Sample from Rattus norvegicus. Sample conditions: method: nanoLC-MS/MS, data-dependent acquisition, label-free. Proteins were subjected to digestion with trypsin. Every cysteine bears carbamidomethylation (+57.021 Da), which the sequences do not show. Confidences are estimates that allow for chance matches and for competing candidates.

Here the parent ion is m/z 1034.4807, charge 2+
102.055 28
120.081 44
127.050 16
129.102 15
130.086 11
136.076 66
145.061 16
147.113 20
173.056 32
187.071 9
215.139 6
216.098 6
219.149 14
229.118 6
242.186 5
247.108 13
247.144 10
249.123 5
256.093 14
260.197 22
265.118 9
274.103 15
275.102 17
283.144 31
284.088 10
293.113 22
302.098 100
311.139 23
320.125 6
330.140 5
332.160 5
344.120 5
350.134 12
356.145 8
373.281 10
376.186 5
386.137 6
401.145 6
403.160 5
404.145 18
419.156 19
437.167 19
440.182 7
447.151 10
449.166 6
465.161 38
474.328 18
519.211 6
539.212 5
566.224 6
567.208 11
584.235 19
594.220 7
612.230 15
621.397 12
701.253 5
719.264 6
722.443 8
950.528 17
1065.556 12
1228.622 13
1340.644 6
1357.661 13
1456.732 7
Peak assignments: y1 +K (147.113) | y2 +L (260.197) | y3 +I (373.281) | y4 +T (474.328) | y5 +F (621.397) | y6 +T (722.443) | y9 +GGN (950.528) | y10 +D (1065.556) | y11 +Y (1228.622) | y12 +E (1357.661) | y13 +V (1456.732) | b2 +DG (173.056) | b3 +E (302.098) | b4 +Y (465.161) | b5 +F (612.230) | y1-H2O (129.102) | y1-NH3 (130.086) | y2-H2O (242.186) | y12-NH3 (1340.644) | b3-H2O (284.088) | b4-H2O (447.151) | b5-H2O (594.220) | a2 (145.061) | a3 (274.103) | a4 (437.167) | a5 (584.235) | GE internal (187.071) | TI internal (215.139) | NT internal (216.098) | FV-CO internal (219.149) | VE internal (229.118) | FV internal (247.144) | TF internal (249.123) | EY-CO internal (265.118) | EY-H2O internal (275.102) | YF-CO internal (283.144) | EY internal (293.113) | YF internal (311.139) | GGNT internal (330.140) | DGGN internal (344.120) | GEY internal (350.134) | FVE internal (376.186) | EYF internal (440.182) | imm E (102.055) | imm F (120.081) | imm Y (136.076)
Assignment: DGEYFVEYDGGNTFTILK
Assignment confidence: near certain
Calculated mass: 2066.9473 Da
Error: -0.2 ppm
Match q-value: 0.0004
Measured neutral mass: 2066.947 Da